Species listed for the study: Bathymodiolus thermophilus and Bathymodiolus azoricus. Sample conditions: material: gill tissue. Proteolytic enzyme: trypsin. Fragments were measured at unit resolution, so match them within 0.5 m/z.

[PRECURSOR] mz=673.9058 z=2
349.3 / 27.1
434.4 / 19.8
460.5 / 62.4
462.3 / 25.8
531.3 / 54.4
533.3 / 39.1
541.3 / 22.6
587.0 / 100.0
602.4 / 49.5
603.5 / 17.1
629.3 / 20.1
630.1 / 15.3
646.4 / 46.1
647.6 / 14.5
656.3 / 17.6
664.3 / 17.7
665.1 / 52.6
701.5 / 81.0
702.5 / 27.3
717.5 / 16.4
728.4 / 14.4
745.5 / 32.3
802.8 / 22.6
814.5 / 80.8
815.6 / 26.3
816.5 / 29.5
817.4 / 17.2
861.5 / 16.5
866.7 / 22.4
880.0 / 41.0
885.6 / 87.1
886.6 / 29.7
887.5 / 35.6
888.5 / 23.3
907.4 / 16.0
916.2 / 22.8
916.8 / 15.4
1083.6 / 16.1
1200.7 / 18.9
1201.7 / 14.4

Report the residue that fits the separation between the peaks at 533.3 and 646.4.
The two peaks differ by 113.1; this matches leucine or isoleucine (L/I), residue mass 113.1.

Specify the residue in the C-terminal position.
The residue is lysine (K).

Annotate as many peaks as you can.
349.3 b3, 434.4 y9-H2O(2+) or a4, 460.5 y4, 462.3 b4, 531.3 y5, 533.3 b5, 602.4 y6, 603.5 y6 iso1, 629.3 b6-NH3, 646.4 b6, 647.6 b6 iso1, 665.1 parent-H2O(2+), 701.5 y7, 702.5 y7 iso1, 717.5 a7, 728.4 b7-NH3, 745.5 b7, 814.5 y8, 815.6 y8 iso1, 816.5 b8, 817.4 b8 iso1, 885.6 y9, 886.6 y9 iso1, 887.5 b9, 888.5 b9 iso1, 1083.6 b11-H2O, 1200.7 b12, 1201.7 b12 iso1

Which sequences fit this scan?
1) AYNIAIVAATIVK - near certain

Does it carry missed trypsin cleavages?
No missed sites.

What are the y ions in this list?
y4, y5, y6, y7, y8 and y9.

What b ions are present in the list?
b3, b4, b5, b6, b7, b8, b9 and b12.

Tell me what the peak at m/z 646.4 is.
The peak at m/z 646.4 is assigned to b6, which represents the first 6 residues (AYNIAI), charge 1+.